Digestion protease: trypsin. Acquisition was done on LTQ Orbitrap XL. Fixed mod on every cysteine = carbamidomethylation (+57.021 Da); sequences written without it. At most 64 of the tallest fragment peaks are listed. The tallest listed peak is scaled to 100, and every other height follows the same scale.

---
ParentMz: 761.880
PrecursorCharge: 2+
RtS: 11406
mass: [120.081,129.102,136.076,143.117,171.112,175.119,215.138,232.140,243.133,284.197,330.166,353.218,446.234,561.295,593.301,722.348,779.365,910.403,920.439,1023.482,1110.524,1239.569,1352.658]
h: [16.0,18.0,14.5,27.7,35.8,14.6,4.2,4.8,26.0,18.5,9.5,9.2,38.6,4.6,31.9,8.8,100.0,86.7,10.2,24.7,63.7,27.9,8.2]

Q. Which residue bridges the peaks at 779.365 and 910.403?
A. Gap: 131.038 | Match: methionine (M) | Residue mass: 131.040

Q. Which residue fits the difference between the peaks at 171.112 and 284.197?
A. With a residue mass of 113.084, leucine or isoleucine (L/I) matches the gap of 113.085.

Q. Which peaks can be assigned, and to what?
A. F immonium 120.08, a2+ 143.12, b2+ 171.11, y1+ 175.12, int(LE-CO) 215.14, int(LE) 243.13, b3+ 284.20, int(LES) 330.17, y4+ 446.23, y5+ 593.30, y6+ 722.35, y7+ 779.37, y8+ 910.40, y9+ 1023.48, y10+ 1110.52, y11+ 1239.57, y12+ 1352.66

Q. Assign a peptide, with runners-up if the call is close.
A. AVLESLMGEFPSSR (secure)

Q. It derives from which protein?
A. HTH-type transcriptional regulatory protein TyrR (phhR, Q88EH4), residues 479 to 492.